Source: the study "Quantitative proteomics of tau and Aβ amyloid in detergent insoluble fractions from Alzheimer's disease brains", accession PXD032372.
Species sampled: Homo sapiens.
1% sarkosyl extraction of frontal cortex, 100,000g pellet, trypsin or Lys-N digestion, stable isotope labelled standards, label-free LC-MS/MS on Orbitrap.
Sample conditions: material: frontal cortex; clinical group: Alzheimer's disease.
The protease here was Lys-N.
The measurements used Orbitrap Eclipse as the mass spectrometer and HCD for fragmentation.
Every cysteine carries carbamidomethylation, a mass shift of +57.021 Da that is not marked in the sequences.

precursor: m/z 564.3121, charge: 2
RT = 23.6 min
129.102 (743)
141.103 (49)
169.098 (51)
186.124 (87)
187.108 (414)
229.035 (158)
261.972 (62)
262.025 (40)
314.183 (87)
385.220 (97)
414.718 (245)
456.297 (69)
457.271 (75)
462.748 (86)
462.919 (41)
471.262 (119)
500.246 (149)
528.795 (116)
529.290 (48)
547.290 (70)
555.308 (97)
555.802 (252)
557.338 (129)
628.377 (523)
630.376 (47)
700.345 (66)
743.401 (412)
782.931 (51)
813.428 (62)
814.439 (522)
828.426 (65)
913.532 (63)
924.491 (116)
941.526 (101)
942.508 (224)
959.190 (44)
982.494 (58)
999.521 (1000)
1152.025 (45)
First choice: KGQAN(+0.98)ATRIPA
Probability correct: 0.99
Other possibilities: none found
Modifications: deamidation on N5
Elemental formula: C47H82N16O16
Monoisotopic mass: 1126.6095 Da
Cleavages seen: 9 of 10
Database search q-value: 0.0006
Protein's organism: Homo sapiens
Neutral mass: 1126.610 Da
Order taken from the database: P10-A11
Fragment annotation: 169.10 = b2-NH3 | 186.12 = b2 | 187.11 = y2 | 314.18 = b3 | 385.22 = b4 | 414.72 = b8++ | 456.30 = y4 | 462.75 = b9-NH3++ | 471.26 = b9++ | 500.25 = b5 | 555.31 = precursor-H2O++ | 555.80 = precursor-NH3++ | 557.34 = y5 | 628.38 = y6 | 743.40 = y7 | 814.44 = y8 | 828.43 = b8 | 924.49 = b9-NH3 | 941.53 = b9 | 942.51 = y9 | 982.49 = y10-NH3 | 999.52 = y10